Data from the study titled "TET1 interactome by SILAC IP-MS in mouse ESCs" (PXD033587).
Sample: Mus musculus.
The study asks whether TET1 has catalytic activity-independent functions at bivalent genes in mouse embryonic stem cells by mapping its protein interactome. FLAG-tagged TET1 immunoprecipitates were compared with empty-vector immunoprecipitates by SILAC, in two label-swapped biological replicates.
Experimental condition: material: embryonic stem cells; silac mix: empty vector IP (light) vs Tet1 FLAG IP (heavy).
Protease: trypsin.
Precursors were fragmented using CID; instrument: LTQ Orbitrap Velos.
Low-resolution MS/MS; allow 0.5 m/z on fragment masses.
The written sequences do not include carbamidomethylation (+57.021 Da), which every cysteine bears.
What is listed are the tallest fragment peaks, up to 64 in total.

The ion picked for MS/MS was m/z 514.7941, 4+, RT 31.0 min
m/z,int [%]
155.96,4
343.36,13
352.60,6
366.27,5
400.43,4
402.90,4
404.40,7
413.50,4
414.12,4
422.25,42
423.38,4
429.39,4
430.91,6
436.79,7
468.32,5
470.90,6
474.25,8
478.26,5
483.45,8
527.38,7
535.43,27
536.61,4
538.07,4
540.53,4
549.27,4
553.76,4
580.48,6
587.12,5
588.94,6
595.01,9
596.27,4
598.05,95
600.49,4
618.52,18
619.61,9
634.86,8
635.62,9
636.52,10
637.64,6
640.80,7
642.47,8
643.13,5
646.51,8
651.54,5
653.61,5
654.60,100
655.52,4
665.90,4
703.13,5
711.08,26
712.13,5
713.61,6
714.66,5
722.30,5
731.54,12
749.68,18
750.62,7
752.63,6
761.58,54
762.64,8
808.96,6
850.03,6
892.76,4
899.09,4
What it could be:
#1 K[Label:13C(6)15N(2)]GDILTLLNSTNK[Label:13C(6)15N(2)]DWWK[Label:13C(6)15N(2)], probability 0.99
Mods: a heavy SILAC label on K1, a heavy SILAC label on K13 and a heavy SILAC label on K17 | Molecular formula: C75[13C]18H146N18[15N]6O27 | Error: +12.5 ppm | Protein: Spectrin alpha chain, non-erythrocytic 1 (Sptan1, P16546) | Location: 990-1006 | Protein's organism: Mus musculus | Precursor neutral mass: 2055.147 Da
Assigned peaks: 422.25 (b_4), 423.38 (b_4 isotope), 527.38 (y_3), 535.43 (b_5), 536.61 (b_5 isotope), 598.05 (y_9++), 618.52 (b_6-H2O), 619.61 (b_6-H2O isotope), 636.52 (b_6), 637.64 (b_6 isotope), 642.47 (y_4), 654.60 (y_10++), 711.08 (y_11++), 731.54 (b_7-H2O), 749.68 (b_7), 750.62 (b_7 isotope), 761.58 (y_12++)